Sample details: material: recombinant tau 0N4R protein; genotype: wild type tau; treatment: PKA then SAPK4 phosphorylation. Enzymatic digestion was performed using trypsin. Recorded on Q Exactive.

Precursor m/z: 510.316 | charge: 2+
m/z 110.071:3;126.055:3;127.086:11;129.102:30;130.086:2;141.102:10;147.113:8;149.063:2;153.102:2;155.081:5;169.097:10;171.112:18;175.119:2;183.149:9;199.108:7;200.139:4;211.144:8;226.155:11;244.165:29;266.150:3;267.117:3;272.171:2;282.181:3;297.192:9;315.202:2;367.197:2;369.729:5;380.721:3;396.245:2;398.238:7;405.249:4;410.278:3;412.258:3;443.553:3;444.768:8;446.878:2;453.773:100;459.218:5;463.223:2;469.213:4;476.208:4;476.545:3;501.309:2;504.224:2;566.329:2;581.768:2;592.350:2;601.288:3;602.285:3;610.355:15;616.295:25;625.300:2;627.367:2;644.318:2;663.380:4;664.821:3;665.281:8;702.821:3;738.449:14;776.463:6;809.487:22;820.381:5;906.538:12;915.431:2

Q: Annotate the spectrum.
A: [(129.102, "y1-H2O"), (130.086, "y1-NH3"), (141.102, "int PA-CO"), (147.113, "y1"), (169.097, "int PA"), (171.112, "int TP-CO"), (183.149, "a2"), (199.108, "int TP"), (200.139, "int AK"), (211.144, "b2"), (226.155, "y2-H2O"), (244.165, "y2"), (266.150, "int PPA"), (282.181, "b3"), (297.192, "y3-H2O"), (315.202, "y3"), (367.197, "int TPPA"), (369.729, "y7(2+)"), (396.245, "y8-H2O(2+)"), (398.238, "int PAKT"), (405.249, "y8(2+)"), (410.278, "b4"), (412.258, "y4"), (444.768, "y9-H2O(2+)"), (453.773, "y9(2+)"), (501.309, "p-H2O(2+)"), (592.350, "y6-H2O"), (610.355, "y6"), (738.449, "y7"), (776.463, "b8"), (809.487, "y8"), (906.538, "y9")]

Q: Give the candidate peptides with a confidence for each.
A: IPAKTPPAPK
How sure: very strong

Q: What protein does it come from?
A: Microtubule-associated protein tau (MAPT, P10636), residues 488 to 497.